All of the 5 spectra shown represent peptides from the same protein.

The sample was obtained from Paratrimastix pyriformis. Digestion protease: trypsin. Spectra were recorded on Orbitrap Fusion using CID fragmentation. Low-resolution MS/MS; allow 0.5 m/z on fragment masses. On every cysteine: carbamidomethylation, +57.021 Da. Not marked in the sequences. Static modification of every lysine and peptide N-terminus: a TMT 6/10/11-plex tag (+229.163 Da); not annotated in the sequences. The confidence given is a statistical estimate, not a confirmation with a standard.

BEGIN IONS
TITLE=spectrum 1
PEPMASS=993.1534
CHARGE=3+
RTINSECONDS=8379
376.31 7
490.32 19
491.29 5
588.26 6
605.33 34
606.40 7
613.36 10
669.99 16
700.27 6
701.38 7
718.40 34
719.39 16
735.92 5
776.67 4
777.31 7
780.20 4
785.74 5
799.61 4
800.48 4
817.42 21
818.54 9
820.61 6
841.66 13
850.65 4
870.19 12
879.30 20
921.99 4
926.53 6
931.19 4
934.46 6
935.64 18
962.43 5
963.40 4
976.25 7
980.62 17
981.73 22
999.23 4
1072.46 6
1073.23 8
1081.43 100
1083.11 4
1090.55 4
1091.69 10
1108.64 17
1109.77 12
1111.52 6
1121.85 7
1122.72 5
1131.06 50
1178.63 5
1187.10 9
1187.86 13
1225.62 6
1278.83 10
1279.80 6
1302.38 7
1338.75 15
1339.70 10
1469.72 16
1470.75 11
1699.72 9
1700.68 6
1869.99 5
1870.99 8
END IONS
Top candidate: SYGNEGCNGGLMTEGIQYVIDNK (near certain)
Explained peaks: 1081.43 b18^2, 718.40 y4, 605.33 y3, 817.42 y5, 879.30 b15^2, 490.32 y2, 935.64 b16^2, 1108.64 y7, 980.62 y6, 1469.72 b12, 719.39 y4+i, 669.99 b11^2, 1338.75 b11, 841.66 b14-18^2, 1109.77 y7+i, 870.19 b15-18^2, 1470.75 b12+i, 1339.70 b11+i, 613.36 b10^2, 1278.83 y9, 1091.69 y7-17, 818.54 y5+i, 1699.72 b14, 1187.10 b20^2, 606.40 y3+i, 701.38 y4-17, 376.31 y1, 926.53 b16-18^2, 1279.80 y9+i, 934.46 y15^2, 820.61 y12^2, 1225.62 b10, 1111.52 b8, 588.26 y3-17, 1700.68 b14+i, 491.29 y2+i, 1869.99 b16, 800.48 y5-17, 850.65 b14^2

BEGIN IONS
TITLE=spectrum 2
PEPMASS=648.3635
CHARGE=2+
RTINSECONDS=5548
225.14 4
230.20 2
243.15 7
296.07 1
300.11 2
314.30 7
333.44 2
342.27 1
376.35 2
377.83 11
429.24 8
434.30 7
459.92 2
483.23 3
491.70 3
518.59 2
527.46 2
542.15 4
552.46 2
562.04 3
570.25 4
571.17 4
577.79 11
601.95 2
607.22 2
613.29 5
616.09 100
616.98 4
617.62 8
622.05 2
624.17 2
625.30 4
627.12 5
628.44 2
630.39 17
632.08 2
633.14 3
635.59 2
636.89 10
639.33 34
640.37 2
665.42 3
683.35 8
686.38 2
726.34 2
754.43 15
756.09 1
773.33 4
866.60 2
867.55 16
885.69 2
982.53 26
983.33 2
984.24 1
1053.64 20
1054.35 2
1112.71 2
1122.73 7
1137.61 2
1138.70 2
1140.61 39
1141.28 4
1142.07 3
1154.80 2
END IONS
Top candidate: GPVSIAIDASH (near certain)
Explained peaks: 1140.61 b10, 639.33 precursor-18^2, 982.53 b8, 1053.64 b9, 867.55 b7, 754.43 b6, 429.24 y4, 683.35 b5, 1122.73 b10-18, 314.30 y3, 243.15 y2, 613.29 y6, 570.25 b4, 225.14 y2-18, 483.23 b3, 665.42 b5-18, 552.46 b4-18, 726.34 y7

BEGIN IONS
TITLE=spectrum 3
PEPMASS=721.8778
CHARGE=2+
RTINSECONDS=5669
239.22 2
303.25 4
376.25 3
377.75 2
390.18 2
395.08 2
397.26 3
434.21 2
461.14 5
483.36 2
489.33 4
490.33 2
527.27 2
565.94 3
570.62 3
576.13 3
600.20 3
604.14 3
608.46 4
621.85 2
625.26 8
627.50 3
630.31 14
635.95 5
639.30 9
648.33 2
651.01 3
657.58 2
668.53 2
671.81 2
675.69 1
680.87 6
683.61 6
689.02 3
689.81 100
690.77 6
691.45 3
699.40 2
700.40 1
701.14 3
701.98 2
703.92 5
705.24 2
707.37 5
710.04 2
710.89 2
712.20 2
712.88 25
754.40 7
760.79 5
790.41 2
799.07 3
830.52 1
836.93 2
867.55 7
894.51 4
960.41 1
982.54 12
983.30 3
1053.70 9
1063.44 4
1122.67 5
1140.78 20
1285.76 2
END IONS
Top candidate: GPVSIAIDASHM[Oxidation] (near certain)
Explained peaks: 712.88 precursor-18^2, 1140.78 b10, 982.54 b8, 1053.70 b9, 639.30 b11^2, 754.40 b6, 867.55 b7, 683.61 b5, 1122.67 b10-18, 461.14 y4, 303.25 y2, 570.62 b4, 576.13 y5, 390.18 y3

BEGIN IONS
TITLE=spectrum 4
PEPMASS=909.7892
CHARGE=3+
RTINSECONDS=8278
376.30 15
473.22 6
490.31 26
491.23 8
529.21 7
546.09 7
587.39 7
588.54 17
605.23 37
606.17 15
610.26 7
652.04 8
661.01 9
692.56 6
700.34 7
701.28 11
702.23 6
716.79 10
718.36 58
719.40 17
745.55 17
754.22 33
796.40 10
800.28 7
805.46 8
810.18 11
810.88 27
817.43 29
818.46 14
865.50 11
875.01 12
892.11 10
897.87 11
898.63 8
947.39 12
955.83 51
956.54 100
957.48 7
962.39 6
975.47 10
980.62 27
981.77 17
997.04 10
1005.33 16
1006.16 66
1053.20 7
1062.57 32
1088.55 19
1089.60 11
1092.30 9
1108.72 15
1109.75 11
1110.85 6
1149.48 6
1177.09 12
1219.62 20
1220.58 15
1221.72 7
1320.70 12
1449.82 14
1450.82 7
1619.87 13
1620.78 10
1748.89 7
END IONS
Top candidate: GNEGCNGGLMTEGIQYVIDNK (near certain)
Explained peaks: 718.36 y4, 955.83 b16^2, 605.23 y3, 754.22 b13^2, 817.43 y5, 980.62 y6, 490.31 y2, 1219.62 b10, 1088.55 b9, 719.40 y4+i, 981.77 y6+i, 1005.33 b17^2, 1108.72 y7, 606.17 y3+i, 376.30 y1, 1220.58 b10+i, 818.46 y5+i, 1449.82 b12, 1619.87 b14, 1320.70 b11, 865.50 b15-18^2, 1109.75 y7+i, 1089.60 b9+i, 975.47 b8, 1620.78 b14+i, 661.01 b11^2, 491.23 y2+i, 652.04 b11-18^2, 1053.20 b18-18^2, 1450.82 b12+i, 610.26 b10^2, 700.34 y4-18, 473.22 y2-17

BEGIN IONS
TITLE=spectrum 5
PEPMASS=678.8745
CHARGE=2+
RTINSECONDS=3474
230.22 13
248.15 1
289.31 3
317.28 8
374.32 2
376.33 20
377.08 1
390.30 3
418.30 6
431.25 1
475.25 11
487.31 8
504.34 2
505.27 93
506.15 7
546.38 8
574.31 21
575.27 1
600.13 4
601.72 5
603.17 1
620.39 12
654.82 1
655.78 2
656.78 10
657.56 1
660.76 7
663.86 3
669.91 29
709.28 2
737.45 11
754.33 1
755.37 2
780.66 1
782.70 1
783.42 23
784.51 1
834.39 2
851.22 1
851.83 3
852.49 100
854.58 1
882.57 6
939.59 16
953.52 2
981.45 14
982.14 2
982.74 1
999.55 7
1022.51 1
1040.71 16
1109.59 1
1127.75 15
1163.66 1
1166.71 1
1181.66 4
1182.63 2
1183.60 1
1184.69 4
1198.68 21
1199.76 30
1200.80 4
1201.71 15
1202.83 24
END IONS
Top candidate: STGVYDEK (near certain)
Explained peaks: 852.49 b6, 505.27 y2, 669.91 precursor-18^2, 783.42 y4, 574.31 b4, 376.33 y1, 1040.71 y7, 939.59 y6, 981.45 b7, 620.39 y3, 737.45 b5, 475.25 b3, 546.38 a4, 487.31 y2-18, 317.28 b1, 506.15 y2+i, 418.30 b2, 882.57 y5, 289.31 a1, 390.30 a2, 834.39 b6-18, 575.27 b4+i, 784.51 y4+i

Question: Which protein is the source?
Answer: Cysteine proteinase 3 (PAPYR_4422, A0ABQ8UKC4).

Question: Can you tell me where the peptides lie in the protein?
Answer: SYGNEGCNGGLMTEGIQYVIDNK (165-187), GNEGCNGGLMTEGIQYVIDNK (167-187), GPVSIAIDASH (237-247), GPVSIAIDASHM (237-248), STGVYDEK (254-261).

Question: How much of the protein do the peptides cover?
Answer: Together they cover 43 out of 326 residues (13%).